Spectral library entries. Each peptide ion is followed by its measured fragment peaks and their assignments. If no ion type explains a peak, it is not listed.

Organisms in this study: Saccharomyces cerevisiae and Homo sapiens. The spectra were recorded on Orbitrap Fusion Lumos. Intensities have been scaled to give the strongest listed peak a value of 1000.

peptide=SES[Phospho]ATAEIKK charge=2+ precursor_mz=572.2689
mass=928.464, height=143 = y8+ isotope
mass=927.458, height=125 = y8+
mass=829.483, height=250 = y8-H3PO4+
mass=760.460, height=228 = y7+
mass=689.423, height=316 = y6+
mass=588.374, height=122 = y5+
mass=523.282, height=1000 = parent-H3PO4++
mass=479.767, height=75 = y9-H3PO4++
mass=415.244, height=614 = y8-H3PO4++
mass=388.294, height=113 = y3+
mass=286.103, height=113 = b3-H3PO4+
mass=275.208, height=144 = y2+
mass=217.082, height=208 = b2+
mass=199.071, height=83 = b2-H2O+
mass=189.087, height=269 = a2+
mass=147.113, height=210 = y1+
mass=130.086, height=101 = y1-NH3+
mass=129.102, height=342 = y1-H2O+
Probability: 99%

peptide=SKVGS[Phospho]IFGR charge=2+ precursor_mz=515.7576
mass=815.380, height=197 = y7+
mass=717.403, height=1000 = y7-H3PO4+
mass=716.314, height=58 = y6+
mass=618.336, height=716 = y6-H3PO4+
mass=561.315, height=48 = y5-H3PO4+
mass=492.292, height=58 = y4+
mass=472.242, height=33 = y8++
mass=466.769, height=500 = parent-H3PO4++
mass=423.253, height=51 = y8-H3PO4++
mass=379.208, height=66 = y3+
mass=372.223, height=27 = b4+
mass=359.206, height=38 = y7-H3PO4++
mass=315.202, height=174 = b3+
mass=297.192, height=106 = b3-H2O+
mass=232.139, height=43 = y2+
mass=216.134, height=354 = b2+
mass=198.123, height=73 = b2-H2O+
mass=175.119, height=61 = y1+
Probability: 99%

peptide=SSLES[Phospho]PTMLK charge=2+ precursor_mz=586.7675
mass=998.461, height=231 = y8+
mass=900.483, height=392 = y8-H3PO4+
mass=885.376, height=265 = y7+
mass=867.365, height=467 = y7-H2O+
mass=787.399, height=1000 = y7-H3PO4+
mass=756.333, height=414 = y6+
mass=738.323, height=124 = y6-H2O+
mass=658.357, height=451 = y6-H3PO4+
mass=589.336, height=589 = y5+
mass=537.775, height=57 = parent-H3PO4++
mass=534.246, height=47 = y9-H2O++
mass=499.733, height=275 = y8++
mass=494.766, height=41 = y9-H3PO4++ isotope
mass=494.263, height=39 = y9-H3PO4++
mass=492.282, height=91 = y4+
mass=490.731, height=37 = y8-H2O++
mass=451.246, height=75 = y8-H3PO4++ isotope
mass=450.746, height=68 = y8-H3PO4++
mass=443.229, height=38 = internal PTML
mass=443.193, height=36 = y7++
mass=417.195, height=39 = b4+
mass=410.132, height=55 = internal LES[Phospho]
mass=391.236, height=148 = y3+
mass=329.683, height=129 = y6-H3PO4++
mass=288.155, height=77 = b3+
mass=270.144, height=498 = b3-H2O+
mass=260.196, height=171 = y2+
mass=243.133, height=189 = internal LE
mass=242.186, height=34 = y2-H2O+
mass=215.138, height=140 = internal LE-CO
mass=201.123, height=85 = internal SL
mass=175.071, height=320 = b2+
mass=173.128, height=237 = internal SL-CO
mass=157.060, height=42 = b2-H2O+
mass=147.112, height=219 = y1+
mass=147.076, height=304 = a2+
mass=130.086, height=122 = y1-NH3+
mass=129.102, height=148 = y1-H2O+
Probability: 99%

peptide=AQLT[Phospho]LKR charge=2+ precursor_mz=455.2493
mass=612.420, height=1000 = y5-H3PO4+
mass=499.335, height=538 = y4-H3PO4+
mass=416.299, height=214 = y3+
mass=410.728, height=97 = y6-H2O++
mass=406.261, height=605 = parent-H3PO4++
mass=200.103, height=444 = b2+
mass=183.076, height=274 = b2-NH3+
mass=175.119, height=239 = y1+
Probability: 99%